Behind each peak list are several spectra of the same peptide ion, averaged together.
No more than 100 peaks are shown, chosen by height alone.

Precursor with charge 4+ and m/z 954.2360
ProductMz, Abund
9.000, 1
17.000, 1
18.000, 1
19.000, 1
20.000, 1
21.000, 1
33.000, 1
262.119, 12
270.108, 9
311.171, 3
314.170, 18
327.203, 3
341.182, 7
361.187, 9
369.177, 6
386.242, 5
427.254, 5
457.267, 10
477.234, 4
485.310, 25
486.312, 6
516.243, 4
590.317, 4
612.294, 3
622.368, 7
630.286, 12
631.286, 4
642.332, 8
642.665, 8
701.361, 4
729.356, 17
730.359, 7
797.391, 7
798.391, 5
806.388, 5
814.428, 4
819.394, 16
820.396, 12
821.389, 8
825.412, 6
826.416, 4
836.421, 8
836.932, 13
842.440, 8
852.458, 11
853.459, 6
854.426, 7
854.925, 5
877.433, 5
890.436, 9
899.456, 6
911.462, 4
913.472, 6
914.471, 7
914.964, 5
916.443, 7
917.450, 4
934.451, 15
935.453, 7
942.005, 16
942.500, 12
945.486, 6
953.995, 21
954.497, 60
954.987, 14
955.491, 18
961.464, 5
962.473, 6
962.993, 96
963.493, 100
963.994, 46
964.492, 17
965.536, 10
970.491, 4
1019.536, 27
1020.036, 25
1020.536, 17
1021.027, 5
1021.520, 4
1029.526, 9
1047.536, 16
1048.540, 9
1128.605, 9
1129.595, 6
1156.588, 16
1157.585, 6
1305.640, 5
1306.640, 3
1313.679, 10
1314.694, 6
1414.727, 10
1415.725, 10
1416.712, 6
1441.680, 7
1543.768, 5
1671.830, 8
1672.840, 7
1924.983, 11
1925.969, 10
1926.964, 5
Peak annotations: 485.310: y5 | 622.368: y6 +H | 852.458: y8 +TE | 965.536: y9 +L | 1128.605: y10 +Y | 1313.679: y12 +GQ | 1414.727: y13 +T | 1543.768: y14 +E | 1671.830: y16 +GA | 836.421: y16(2+) | 914.471: y18(2+) +GV | 1924.983: y19 +P | 962.993: y19(2+) | 642.332: y19(3+) | 1019.536: y20(2+) +L | 314.170: b3 +LAE | 427.254: b4 +I | 590.317: b5 +Y | 806.388: b7 +SE | 877.433: b8 +A | 934.451: b9 +G | 1047.536: b10 +L | 1415.725: b14 | 916.443: b9-18 | 1029.526: b10-18 | 270.108: PDG internal | 311.171: PGVG internal | 369.177: PDGV internal | 477.234: AEIY internal | 516.243: PDGVF internal | 486.312: y5 M+1 | 642.665: y19(3+) M+1 | 836.932: y16(2+) M+1 | 853.459: y8 M+1 | 914.964: y18(2+) M+1 | 917.450: b9-18 M+1 | 935.453: b9 M+1 | 963.493: y19(2+) M+1 | 963.994: y19(2+) M+2 | 964.492: y19(2+) M+3 | 1020.036: y20(2+) M+1 | 1020.536: y20(2+) M+2 | 1021.027: y20(2+) M+3 | 1048.540: b10 M+1 | 1129.595: y10 M+1 | 1314.694: y12 M+1 | 1416.712: b14 M+1 | 1672.840: y16 M+1 | 1925.969: y19 M+1 | 1926.964: y19 M+2
Best hit: LAEIYSEAGLPDGVFN[Deamidated]VLPGVGAETGQYLTEHPGIAK
Match confidence: 99%
Elemental formula: C173H265N41O56 | Matched intensity: 62% | Bond coverage: 20 of 36 | Species: Escherichia coli

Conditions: Biological source: Escherichia coli. Note that fragmentation was by HCD.